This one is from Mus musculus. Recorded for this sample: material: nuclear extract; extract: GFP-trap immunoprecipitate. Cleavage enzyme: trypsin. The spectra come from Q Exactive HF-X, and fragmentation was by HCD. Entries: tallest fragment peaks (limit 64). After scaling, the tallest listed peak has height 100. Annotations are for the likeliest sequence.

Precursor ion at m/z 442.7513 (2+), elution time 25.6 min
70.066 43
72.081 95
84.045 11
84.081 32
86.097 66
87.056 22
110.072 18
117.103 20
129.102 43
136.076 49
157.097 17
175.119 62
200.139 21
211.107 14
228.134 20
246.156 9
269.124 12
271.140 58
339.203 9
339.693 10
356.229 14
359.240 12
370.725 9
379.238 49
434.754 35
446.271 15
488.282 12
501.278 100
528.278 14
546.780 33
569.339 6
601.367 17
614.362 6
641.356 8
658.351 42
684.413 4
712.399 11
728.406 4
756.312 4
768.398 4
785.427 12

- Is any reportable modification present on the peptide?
  No, none.

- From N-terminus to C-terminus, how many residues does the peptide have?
  The peptide is 8 residues long.

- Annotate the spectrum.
  y1 at 175.119, y4 at 501.278, y5 at 614.362, y6 at 728.406, y7 at 785.427, b2 at 157.097, b3 at 271.140, y7-NH3 at 768.398, a2 at 129.102, int NI-CO at 200.139, int NI at 228.134, imm(P) at 70.066, imm(V) at 72.081, imm(Q-NH3) at 84.045, imm(L/I) at 86.097, imm(N) at 87.056

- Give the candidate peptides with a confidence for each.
  1. VGNIPTQR (0.99)

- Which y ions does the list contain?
  y1, y4, y5, y6 and y7.

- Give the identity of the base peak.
  That peak, m/z 501.278, is y4: the last 4 residues (PTQR), charge 1+.

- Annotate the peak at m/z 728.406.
  mz=728.406; ion=y6; description=the last 6 residues (NIPTQR), charge 1+

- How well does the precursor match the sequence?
  +0.5 ppm, based on a calculated m/z of 442.7511.